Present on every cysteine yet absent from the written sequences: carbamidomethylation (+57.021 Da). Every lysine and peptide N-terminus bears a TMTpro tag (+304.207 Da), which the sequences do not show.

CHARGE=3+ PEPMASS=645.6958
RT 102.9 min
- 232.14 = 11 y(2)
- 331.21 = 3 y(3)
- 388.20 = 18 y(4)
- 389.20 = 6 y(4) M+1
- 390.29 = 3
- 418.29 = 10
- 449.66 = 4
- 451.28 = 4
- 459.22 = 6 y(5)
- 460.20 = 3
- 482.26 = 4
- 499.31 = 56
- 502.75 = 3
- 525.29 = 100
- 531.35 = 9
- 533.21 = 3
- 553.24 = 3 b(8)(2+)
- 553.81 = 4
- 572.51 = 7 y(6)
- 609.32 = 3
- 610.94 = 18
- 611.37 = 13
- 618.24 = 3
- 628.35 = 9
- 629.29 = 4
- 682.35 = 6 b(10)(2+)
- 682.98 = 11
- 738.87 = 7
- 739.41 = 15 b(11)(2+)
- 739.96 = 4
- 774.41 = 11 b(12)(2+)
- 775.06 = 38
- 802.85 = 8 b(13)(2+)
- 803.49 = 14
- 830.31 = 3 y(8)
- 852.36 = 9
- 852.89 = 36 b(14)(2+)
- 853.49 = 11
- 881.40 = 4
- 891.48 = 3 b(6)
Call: STLVGEITEELAGVGR, probable
Elemental formula: C77[13C]7H144N20[15N]2O29
Monoisotopic mass: 1934.0645 Da
Precursor mass error: +0.5 ppm
Intensity explained: 28%
Measured neutral mass: 1934.066 Da
Order not shown by the fragments: S1-E6, I7-T8, G15-R16

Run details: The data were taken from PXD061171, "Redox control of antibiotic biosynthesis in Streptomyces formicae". The sample derives from Streptomyces formicae. Experimental condition: material: whole-cell biomass; medium: SFM agar; time: 5 days growth. Protein cleavage by trypsin. Fragmentation was carried out by CID, with Orbitrap Eclipse as the instrument. The fragment scans are low resolution (about ±0.5 m/z).